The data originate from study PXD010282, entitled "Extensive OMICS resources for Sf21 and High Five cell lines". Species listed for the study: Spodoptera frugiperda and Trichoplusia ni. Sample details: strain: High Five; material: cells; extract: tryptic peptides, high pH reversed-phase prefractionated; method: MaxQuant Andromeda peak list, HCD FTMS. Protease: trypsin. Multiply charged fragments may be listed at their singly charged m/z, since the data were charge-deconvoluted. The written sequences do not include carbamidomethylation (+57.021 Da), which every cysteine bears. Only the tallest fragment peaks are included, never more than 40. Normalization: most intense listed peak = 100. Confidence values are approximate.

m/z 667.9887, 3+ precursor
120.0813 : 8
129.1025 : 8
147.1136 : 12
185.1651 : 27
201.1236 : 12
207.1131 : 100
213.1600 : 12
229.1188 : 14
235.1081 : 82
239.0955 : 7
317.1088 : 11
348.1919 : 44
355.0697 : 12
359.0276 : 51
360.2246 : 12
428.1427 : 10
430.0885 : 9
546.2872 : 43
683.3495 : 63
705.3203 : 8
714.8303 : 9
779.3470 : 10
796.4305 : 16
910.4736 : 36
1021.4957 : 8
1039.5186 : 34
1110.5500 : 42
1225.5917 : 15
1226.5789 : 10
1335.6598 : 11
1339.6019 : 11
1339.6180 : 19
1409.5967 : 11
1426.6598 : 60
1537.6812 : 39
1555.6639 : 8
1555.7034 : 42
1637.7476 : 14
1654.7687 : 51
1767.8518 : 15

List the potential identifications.
#1 SFIVESNDAENIHGENVK - secure

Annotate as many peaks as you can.
147.1136 (y1), 360.2246 (y3), 546.2872 (y5), 683.3495 (y6), 796.4305 (y7), 910.4736 (y8), 1039.5186 (y9), 1110.5500 (y10), 1225.5917 (y11), 1339.6180 (y12), 1426.6598 (y13), 1555.7034 (y14), 1654.7687 (y15), 1767.8518 (y16), 235.1081 (b2), 348.1919 (b3), 129.1025 (y1-H2O), 1021.4957 (y9-H2O), 705.3203 (y13-NH3++), 1537.6812 (y14-H2O), 1637.7476 (y15-NH3), 207.1131 (a2), 185.1651 (internal IV-CO), 201.1236 (internal VE-CO), 213.1600 (internal IV), 229.1188 (internal VE), 317.1088 (internal SND), 120.0813 (Imm-F)

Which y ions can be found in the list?
y1, y3, y5, y6, y7, y8, y9, y10, y11, y12, y13, y14, y15 and y16.